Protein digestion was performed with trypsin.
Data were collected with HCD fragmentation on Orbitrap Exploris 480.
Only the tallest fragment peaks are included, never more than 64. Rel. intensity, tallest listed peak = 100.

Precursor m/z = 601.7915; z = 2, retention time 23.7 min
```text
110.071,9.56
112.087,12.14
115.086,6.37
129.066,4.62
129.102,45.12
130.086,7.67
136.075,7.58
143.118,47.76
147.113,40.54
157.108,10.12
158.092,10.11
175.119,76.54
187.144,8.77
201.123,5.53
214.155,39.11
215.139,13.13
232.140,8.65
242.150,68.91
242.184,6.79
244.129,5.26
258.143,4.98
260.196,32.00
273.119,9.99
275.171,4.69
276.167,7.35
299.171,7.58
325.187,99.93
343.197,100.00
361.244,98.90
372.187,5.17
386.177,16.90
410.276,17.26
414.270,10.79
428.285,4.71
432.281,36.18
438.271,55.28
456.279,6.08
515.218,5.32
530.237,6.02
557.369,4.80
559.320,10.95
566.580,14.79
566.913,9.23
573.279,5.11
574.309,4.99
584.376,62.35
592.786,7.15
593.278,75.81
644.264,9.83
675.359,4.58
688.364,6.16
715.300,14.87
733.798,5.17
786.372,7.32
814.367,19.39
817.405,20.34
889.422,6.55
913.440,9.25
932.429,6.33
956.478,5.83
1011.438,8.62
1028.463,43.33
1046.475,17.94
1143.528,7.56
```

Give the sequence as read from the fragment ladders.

Neutral precursor mass: 1201.568 Da, from m/z 601.7915 at charge 2+.

Series: y; read from: C-terminus; start: water plus a proton (19.018):
y1 175.119: +156.101 = R
y? 559.320: +384.201 = a gap that this step does not resolve
y? 688.364: +129.044 = E
y? 817.405: +129.041 = E
y? 932.429: +115.024 = D
y? 1046.475: +114.046 = N
From the last y ion to the intact peptide (MH+): 156.10 = R

b series from the N-terminal end, starting value H+ (1.007):
b? 386.177: +385.170 = a gap that this step does not resolve
b? 515.218: +129.041 = E
b? 644.264: +129.046 = E
b? 715.300: +71.036 = A
b? 814.367: +99.067 = V
b? 913.440: +99.073 = V
b? 1028.463: +115.023 = D
Last b ion to MH+ minus water: 156.10 = R

The sequence assigned to this spectrum is RNDEEAVVDR, and its computed mass is 1201.569 Da.

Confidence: high
Interpreted peaks:
175.119,y1+
559.320,y5+
688.364,y6+
817.405,y7+
932.429,y8+
1046.475,y9+
386.177,b3+
515.218,b4+
644.264,b5+
715.300,b6+
814.367,b7+
913.440,b8+
1028.463,b9+
157.108,y1-H2O+
158.092,y1-NH3+
273.119,y2-NH3+
372.187,y3-NH3+
1011.438,b9-NH3+
786.372,a7+
592.786,precursor-H2O++
593.278,precursor-NH3++
112.087,R-NH3 immonium